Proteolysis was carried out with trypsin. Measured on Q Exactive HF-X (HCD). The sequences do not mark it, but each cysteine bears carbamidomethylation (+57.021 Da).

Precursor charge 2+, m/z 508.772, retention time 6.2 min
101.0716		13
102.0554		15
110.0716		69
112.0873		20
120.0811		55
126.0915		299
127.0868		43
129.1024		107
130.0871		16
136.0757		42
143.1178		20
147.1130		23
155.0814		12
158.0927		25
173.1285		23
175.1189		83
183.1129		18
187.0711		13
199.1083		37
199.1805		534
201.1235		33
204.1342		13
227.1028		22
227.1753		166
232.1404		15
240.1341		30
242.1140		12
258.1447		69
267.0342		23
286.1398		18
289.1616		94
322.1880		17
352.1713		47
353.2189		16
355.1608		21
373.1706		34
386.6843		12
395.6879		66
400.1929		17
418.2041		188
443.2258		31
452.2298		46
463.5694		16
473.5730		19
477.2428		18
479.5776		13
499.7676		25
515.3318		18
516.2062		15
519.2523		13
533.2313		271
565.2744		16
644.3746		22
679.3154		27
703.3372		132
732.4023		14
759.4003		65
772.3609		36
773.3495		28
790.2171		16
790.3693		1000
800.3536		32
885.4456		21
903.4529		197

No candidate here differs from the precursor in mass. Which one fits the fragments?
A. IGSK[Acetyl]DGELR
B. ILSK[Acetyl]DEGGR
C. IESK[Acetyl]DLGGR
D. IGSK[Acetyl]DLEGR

Choose B, ILSK[Acetyl]DEGGR.

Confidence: 99%
Labelled peaks: 175.12 y1, 232.14 y2, 289.16 y3, 418.20 y4, 533.23 y5, 703.34 y6, 352.17 y6²⁺, 790.37 y7, 395.69 y7²⁺, 903.45 y8, 452.23 y8²⁺, 227.18 b2, 158.09 y1-NH3, 400.19 y4-H2O, 516.21 y5-NH3, 772.36 y7-H2O, 773.35 y7-NH3, 386.68 y7-H2O²⁺, 885.45 y8-H2O, 443.23 y8-H2O²⁺, 199.18 a2, 499.77 prec-H2O²⁺, 173.13 int LS-CO, 183.11 int LS-H2O, 187.07 int EG, 201.12 int LS, 240.13 int SK[Acetyl]-H2O, 258.14 int SK[Acetyl], 286.14 int K[Acetyl]D, 355.16 int SK[Acetyl]D-H2O, 373.17 int SK[Acetyl]D, 102.06 immonium E, 112.09 immonium R-NH3, 126.09 immonium K(ac)-NH3, 143.12 immonium K(ac)